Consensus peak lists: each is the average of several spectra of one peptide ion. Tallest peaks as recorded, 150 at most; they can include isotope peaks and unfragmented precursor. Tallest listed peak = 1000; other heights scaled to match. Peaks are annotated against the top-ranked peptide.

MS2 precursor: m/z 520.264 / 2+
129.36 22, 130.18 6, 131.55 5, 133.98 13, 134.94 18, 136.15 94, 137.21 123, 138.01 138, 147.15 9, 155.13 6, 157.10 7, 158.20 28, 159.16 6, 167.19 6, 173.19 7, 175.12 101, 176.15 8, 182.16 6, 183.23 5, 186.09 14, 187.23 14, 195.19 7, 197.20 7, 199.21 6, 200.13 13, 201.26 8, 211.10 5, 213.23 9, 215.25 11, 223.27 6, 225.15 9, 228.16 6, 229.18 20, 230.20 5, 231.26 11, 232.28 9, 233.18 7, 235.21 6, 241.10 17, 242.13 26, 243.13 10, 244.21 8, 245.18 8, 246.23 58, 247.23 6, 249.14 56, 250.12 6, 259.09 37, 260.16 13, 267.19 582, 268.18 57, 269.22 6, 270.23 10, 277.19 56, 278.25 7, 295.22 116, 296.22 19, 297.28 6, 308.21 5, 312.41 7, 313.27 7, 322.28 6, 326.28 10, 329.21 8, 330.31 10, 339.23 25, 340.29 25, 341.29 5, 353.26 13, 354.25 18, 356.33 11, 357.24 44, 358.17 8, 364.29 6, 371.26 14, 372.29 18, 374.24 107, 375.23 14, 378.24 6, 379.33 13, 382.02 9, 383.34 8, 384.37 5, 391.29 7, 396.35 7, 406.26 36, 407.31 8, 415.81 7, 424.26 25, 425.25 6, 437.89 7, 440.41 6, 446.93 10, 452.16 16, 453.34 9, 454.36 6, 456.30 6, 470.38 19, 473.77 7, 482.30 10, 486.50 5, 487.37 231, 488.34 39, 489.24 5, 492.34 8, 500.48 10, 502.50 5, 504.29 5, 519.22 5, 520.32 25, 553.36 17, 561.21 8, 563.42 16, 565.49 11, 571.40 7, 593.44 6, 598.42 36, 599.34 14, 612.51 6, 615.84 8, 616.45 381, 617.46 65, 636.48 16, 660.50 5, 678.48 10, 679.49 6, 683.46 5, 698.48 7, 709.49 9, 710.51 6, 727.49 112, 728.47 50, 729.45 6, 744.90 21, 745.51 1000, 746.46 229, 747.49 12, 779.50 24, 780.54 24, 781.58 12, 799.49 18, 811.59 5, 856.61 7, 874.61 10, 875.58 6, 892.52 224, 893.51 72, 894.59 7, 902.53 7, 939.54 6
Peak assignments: y1 (175.12), y2 (246.23), y3 (374.24), y4 (487.37), y5 (616.45), y6 (745.51), y7 (892.52), b2 (295.22), b3 (424.26), y1-NH3 (158.20), y2-NH3 (229.18), y3-NH3 (357.24), y5-H2O (598.42), y6-H2O (727.49), b2-H2O (277.19), b3-H2O (406.26), a2 (267.19), y3-NH3 M+1 (358.17), y3 M+1 (375.23), b3-H2O M+1 (407.31), b3 M+1 (425.25), y4 M+1 (488.34), y5-H2O M+1 (599.34), y5 M+1 (617.46), y6 M+1 (746.46), y7 M+1 (893.51)
Rank 1: FFEEIQAR 99%
Modified residues: none; Monoisotopic mass: 1038.5134 Da; Bond coverage: 7 of 7; Residues the ladder does not order: none

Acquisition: The sample is from Zea mays. Precursors were fragmented using HCD. Expect fragment mass errors of up to 0.5 m/z.